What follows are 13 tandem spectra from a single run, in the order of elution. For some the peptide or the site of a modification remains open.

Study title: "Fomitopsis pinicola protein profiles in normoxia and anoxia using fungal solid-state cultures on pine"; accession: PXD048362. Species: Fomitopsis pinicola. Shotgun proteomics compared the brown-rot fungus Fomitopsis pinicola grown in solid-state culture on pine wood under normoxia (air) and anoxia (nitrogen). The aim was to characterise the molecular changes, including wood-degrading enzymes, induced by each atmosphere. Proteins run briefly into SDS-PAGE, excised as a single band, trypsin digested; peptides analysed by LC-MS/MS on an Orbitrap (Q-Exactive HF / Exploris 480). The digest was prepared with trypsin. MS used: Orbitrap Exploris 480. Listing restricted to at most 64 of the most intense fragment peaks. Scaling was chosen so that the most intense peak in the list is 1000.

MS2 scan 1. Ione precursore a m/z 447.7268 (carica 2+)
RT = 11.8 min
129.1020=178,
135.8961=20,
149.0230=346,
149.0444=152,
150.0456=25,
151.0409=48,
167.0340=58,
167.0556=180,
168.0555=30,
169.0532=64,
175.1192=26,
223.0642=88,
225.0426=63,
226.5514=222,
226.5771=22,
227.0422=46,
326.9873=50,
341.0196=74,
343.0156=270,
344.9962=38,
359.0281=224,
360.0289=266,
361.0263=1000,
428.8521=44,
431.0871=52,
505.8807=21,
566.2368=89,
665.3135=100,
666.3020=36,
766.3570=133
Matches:
1) KTVSGSC(+57.02)R (confidence 0.90)
Formula: C34H63N13O13S
Observed mass: 893.439 Da
Fragment ions: 175.1192 y1 | 566.2368 y5 | 665.3135 y6 | 766.3570 y7

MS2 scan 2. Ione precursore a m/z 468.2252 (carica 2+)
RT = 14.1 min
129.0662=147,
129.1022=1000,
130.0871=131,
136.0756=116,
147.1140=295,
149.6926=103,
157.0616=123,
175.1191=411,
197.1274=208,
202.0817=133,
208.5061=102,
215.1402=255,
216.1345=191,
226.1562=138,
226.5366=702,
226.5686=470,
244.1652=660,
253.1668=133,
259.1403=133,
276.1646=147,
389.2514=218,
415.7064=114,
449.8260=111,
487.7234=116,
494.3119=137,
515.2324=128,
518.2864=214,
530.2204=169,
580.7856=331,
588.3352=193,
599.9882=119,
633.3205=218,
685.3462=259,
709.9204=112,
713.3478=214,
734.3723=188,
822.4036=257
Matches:
1) SNTDELTR (confidence 0.99)
Formula: C36H62N12O17
Observed mass: 934.436 Da
Fragment ions: 175.1191 y1 | 202.0817 b2 | 259.1403 y2-17 | 276.1646 y2 | 389.2514 y3 | 415.7064 y7-18(2+) | 518.2864 y4 | 633.3205 y5 | 734.3723 y6

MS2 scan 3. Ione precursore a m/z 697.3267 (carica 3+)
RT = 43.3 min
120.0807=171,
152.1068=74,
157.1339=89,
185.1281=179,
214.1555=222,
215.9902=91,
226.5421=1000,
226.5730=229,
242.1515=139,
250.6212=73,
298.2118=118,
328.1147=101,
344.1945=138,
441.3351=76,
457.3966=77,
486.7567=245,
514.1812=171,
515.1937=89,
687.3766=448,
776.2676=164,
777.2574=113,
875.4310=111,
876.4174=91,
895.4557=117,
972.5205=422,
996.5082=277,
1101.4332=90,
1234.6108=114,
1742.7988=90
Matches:
1) QLTPDDADFDPSTPGEKTR (confidence 0.60)
2) anything else (confidence 0.40)
Observed mass: 2088.958 Da
Fragment ions: 120.0807 immonium F | 214.1555 a2 | 242.1515 b2 | 328.1147 internal-PDD | 344.1945 y6(2+) | 486.7567 y9(2+) | 514.1812 internal-PDDAD | 687.3766 y6 | 972.5205 y9 | 1101.4332 b10-17 | 1234.6108 y11

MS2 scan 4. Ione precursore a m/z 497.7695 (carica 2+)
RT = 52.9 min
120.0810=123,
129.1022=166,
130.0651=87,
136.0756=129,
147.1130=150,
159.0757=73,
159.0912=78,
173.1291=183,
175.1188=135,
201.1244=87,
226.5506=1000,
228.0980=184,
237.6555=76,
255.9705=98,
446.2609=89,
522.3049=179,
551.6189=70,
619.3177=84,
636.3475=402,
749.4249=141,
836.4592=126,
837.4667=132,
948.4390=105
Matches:
1) GTSLNFLSR (confidence 0.99)
Formula: C43H71N13O14
Observed mass: 993.524 Da
Fragment ions: 120.0810 immonium F | 159.0757 b2 | 175.1188 y1 | 228.0980 b3-18 | 522.3049 y4 | 619.3177 y5-17 | 636.3475 y5 | 749.4249 y6 | 836.4592 y7 | 837.4667 y7 isotope

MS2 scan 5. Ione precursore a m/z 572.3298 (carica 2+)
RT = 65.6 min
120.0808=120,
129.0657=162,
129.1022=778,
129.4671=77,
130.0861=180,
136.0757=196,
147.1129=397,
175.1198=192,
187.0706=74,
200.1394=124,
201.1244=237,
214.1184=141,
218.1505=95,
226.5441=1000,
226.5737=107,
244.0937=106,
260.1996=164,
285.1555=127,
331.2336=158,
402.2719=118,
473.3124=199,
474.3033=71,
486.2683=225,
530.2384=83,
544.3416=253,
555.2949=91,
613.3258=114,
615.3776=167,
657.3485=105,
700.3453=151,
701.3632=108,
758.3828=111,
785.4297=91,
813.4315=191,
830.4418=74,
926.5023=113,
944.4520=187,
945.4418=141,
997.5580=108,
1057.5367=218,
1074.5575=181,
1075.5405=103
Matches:
1) (-17.03)-QRFDGIILAK (confidence 0.99)
Formula: C53H86N14O14
Observed mass: 1142.645 Da
Fragment ions: 120.0808 immonium F | 129.1022 y1-18 | 130.0861 y1-17 | 147.1129 y1 | 200.1394 y2-18 | 201.1244 y2-17 | 218.1505 y2 | 331.2336 y3 | 530.2384 b4 | 700.3453 b6 | 785.4297 a7 | 813.4315 b7 | 926.5023 b8 | 997.5580 b9

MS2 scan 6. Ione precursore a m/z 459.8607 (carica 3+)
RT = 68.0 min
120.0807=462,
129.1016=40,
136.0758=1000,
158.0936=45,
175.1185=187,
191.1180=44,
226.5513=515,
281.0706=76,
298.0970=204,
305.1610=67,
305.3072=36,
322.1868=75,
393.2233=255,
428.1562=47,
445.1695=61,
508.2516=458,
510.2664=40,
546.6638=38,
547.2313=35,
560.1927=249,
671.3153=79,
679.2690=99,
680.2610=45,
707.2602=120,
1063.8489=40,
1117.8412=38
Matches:
1) C(+57.02)HFDFYDAFR (confidence 0.99)
Formula: C64H80N16O17S
Observed mass: 1376.560 Da
Fragment ions: 120.0807 immonium F | 136.0758 immonium Y | 158.0936 y1-17 | 175.1185 y1 | 298.0970 b2 | 305.1610 y2-17 | 322.1868 y2 | 393.2233 y3 | 445.1695 b3 | 508.2516 y4 | 547.2313 internal-HFDF | 560.1927 b4 | 671.3153 y5 | 679.2690 a5 | 707.2602 b5

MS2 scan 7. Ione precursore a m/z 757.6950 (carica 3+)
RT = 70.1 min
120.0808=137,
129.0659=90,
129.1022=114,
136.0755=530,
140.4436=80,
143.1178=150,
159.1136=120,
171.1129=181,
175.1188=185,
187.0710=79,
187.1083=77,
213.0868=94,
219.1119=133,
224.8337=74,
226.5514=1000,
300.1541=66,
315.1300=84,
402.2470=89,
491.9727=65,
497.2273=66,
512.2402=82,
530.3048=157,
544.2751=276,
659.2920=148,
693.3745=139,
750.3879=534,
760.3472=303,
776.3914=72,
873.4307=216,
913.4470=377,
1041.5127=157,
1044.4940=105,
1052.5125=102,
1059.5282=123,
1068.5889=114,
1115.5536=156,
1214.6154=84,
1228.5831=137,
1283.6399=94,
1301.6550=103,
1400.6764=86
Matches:
1) FAAGDLGSPDLGEQYGYQQVR (confidence 0.90)
Formula: C100H147N27O34
Observed mass: 2270.063 Da
Fragment ions: 120.0808 immonium F | 136.0755 immonium Y | 175.1188 y1 | 219.1119 b2 | 300.1541 internal-LGE | 315.1300 internal-GEQ | 402.2470 y3 | 530.3048 y4 | 693.3745 y5 | 750.3879 y6 | 913.4470 y7 | 1041.5127 y8 | 1044.4940 b11
Another precursor seems to contribute: VALDSERWSAVSVITDGPDAGK (3+), giving 171.1129 b2 | 544.2751 y6 | 760.3472 y8 | 873.4307 y9 | 1059.5282 y11 | 1115.5536 b10 | 1214.6154 b11 | 1301.6550 b12

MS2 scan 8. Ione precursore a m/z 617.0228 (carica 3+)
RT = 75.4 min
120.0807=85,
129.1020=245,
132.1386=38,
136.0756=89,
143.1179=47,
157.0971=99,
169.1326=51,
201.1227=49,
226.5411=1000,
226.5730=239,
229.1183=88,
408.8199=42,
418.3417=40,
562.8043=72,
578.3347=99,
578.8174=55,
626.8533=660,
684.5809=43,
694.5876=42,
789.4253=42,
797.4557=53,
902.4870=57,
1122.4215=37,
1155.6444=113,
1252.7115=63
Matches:
1) GVLDIVPPGVLTGDNVRK (confidence 0.60)
2) anything else (confidence 0.40)
Observed mass: 1848.047 Da
Fragment ions: 129.1020 a2 | 157.0971 b2 | 578.3347 y11(2+) | 626.8533 y12(2+) | 789.4253 y7 | 1155.6444 y11 | 1252.7115 y12

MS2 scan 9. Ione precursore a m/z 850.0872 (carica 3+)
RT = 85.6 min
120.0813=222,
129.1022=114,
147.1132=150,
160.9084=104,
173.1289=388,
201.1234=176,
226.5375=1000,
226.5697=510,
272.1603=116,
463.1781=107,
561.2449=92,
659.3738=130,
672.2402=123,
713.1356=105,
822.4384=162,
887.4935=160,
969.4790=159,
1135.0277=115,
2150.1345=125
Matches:
1) TVASGFDTIIDSGTTLM(+15.99)YGPTSAVK (confidence 0.90)
Formula: C111H178N26O40S
Observed mass: 2547.240 Da
Fragment ions: 120.0813 immonium F | 129.1022 y1-18 | 147.1132 y1 | 173.1289 a2 | 201.1234 b2 | 272.1603 b3 | 659.3738 y7 | 822.4384 y8 | 969.4790 y9

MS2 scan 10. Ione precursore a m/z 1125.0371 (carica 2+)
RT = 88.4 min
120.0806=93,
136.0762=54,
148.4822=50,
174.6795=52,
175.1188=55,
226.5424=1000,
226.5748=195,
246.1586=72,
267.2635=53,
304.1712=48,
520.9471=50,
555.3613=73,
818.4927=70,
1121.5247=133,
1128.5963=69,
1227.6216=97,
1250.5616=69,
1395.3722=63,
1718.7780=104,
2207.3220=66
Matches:
1) VGFLNPAWNEPFDSNTVDAR (confidence 0.90)
Formula: C101H145N27O32
Observed mass: 2248.060 Da
Fragment ions: 120.0806 immonium F | 175.1188 y1 | 246.1586 y2 | 304.1712 b3 | 1121.5247 y10 | 1250.5616 y11 | 1718.7780 y15

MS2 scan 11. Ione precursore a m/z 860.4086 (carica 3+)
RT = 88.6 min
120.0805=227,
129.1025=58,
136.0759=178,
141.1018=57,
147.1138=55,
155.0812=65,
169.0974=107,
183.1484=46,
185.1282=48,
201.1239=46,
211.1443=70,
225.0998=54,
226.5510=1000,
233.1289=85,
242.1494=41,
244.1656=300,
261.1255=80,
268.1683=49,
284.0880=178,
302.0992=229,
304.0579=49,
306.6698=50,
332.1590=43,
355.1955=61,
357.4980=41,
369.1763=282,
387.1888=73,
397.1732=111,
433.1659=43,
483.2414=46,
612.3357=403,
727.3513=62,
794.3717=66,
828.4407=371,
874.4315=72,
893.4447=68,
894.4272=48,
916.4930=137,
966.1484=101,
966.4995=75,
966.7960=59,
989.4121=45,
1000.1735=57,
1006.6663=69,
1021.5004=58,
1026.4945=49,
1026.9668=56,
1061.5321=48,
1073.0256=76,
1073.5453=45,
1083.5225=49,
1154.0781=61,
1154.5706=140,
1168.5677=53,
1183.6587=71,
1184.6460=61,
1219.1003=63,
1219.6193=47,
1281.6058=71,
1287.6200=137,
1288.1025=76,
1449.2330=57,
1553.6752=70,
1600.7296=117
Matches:
1) EGDILQVSHPYGDFFFDPAAEPK (confidence 0.90)
Formula: C120H167N27O37
Observed mass: 2578.204 Da
Fragment ions: 120.0805 immonium F | 129.1025 y1-18 | 136.0759 immonium Y | 147.1138 y1 | 244.1656 y2 | 284.0880 b3-18 | 302.0992 b3 | 306.6698 y6(2+) | 355.1955 y3-18 | 369.1763 internal-PAAE | 397.1732 b4-18 | 612.3357 y6 | 874.4315 y8 | 1021.5004 y9 | 1026.4945 y18(2+) | 1168.5677 y10 | 1600.7296 y14

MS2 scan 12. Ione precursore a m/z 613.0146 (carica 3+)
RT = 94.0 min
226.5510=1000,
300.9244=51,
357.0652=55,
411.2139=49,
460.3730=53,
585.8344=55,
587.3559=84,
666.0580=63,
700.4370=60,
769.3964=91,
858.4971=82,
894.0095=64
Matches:
1) VIRGDGNGPLSALLDALR (confidence 0.60)
2) anything else (confidence 0.40)
Observed mass: 1836.022 Da
Fragment ions: 587.3559 y5 | 700.4370 y6 | 769.3964 b8 | 858.4971 y8

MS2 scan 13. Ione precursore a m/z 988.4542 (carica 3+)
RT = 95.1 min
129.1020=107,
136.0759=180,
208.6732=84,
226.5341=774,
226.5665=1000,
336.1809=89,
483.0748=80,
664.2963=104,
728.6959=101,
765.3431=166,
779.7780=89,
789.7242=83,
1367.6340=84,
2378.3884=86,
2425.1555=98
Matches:
1) GVVTWLASDASTFC(+57.02)TGSDMLVTGGHHAW (confidence 0.60)
2) anything else (confidence 0.40)
Observed mass: 2962.341 Da
Fragment ions: 129.1020 a2 | 664.2963 y6 | 765.3431 y7 | 1367.6340 y13